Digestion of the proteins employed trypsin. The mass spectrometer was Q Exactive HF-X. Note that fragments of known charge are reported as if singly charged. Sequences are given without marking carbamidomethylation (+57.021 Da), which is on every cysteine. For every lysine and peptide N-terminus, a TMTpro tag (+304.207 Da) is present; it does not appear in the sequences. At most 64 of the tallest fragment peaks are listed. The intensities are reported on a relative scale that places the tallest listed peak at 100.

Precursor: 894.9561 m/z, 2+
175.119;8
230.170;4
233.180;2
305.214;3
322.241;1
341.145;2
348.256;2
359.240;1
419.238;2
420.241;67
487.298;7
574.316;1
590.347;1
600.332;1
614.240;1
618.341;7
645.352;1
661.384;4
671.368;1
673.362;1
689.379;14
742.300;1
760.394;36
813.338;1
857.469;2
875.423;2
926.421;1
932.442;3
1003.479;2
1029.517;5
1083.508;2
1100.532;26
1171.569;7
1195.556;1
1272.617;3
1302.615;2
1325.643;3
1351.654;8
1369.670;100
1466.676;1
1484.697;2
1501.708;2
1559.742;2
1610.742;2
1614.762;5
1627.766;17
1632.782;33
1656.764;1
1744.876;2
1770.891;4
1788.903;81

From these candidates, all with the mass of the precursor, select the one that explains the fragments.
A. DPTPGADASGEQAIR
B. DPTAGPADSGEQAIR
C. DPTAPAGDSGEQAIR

Candidate C: DPTAPAGDSGEQAIR. Matching the b and y ions to the spectrum gives 14 for A, 17 for B and 19 for C.

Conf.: 99%
Fragment ions: 1369.670 y14+ | 1788.903 prec+ | 420.241 b1+ | 760.394 y7+ | 1100.532 y11+ | 689.379 b4+ | 175.119 y1+ | 1351.654 y14-H2O+ | 1171.569 y12+ | 487.298 y4+ | 618.341 b3+ | 1029.517 b8+ | 661.384 a4+ | 305.214 tag ion | 932.442 y9+ | 1272.617 y13+ | 1083.508 y11-NH3+ | 1003.479 y10+ | 1501.708 b13+ | 341.145 internal PAGD | 857.469 b6+ | 1302.615 b11+ | 875.423 y8+ | 673.362 y6+ | 671.368 b4-H2O+ | 359.240 y3+ | 600.332 b3-H2O+ | 590.347 a3+